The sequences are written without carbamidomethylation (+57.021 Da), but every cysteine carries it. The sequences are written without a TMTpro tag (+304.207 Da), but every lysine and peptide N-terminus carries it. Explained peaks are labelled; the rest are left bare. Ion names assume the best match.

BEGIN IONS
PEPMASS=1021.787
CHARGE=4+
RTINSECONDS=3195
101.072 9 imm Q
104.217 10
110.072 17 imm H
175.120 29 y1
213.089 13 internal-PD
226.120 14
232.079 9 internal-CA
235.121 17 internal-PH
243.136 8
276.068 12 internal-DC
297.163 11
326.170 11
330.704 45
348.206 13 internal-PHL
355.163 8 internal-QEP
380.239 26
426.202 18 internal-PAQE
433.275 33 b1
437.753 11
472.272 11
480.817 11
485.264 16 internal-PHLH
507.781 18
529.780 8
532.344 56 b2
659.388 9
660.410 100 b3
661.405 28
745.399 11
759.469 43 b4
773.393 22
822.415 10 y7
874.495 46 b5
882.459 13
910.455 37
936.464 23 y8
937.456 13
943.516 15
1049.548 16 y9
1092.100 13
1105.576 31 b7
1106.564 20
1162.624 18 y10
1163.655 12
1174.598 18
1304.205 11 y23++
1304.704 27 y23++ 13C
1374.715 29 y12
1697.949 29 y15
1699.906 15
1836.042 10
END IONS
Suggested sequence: QVQVDCACVLPAQEPHLHPLLPDLLNSAVFQDR
Conf.: 90%
Mods: only the fixed ones | Elemental formula: C174[13C]7H288N48[15N]2O53S2 | Monoisotopic mass: 4083.0995 Da | Share of listed intensity explained: 60% | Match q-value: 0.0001 | Protein match: UMP-CMP kinase 2, mitochondrial (Cmpk2, Q3U5Q7) | Location: 184-216 | Neutral mass: 4083.119 Da | Residues whose order the peaks leave open: C6-A7, C8-L10, P11-H18, P19-L21, P22-D23, S27-D32

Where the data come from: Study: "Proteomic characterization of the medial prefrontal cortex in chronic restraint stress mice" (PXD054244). The sample analysed here came from Mus musculus. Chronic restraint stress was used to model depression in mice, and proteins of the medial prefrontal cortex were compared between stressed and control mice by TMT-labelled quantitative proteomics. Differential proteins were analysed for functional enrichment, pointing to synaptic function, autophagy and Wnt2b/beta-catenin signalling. Experimental condition: material: medial prefrontal cortex. Enzyme: trypsin. Acquired on Orbitrap Fusion Lumos.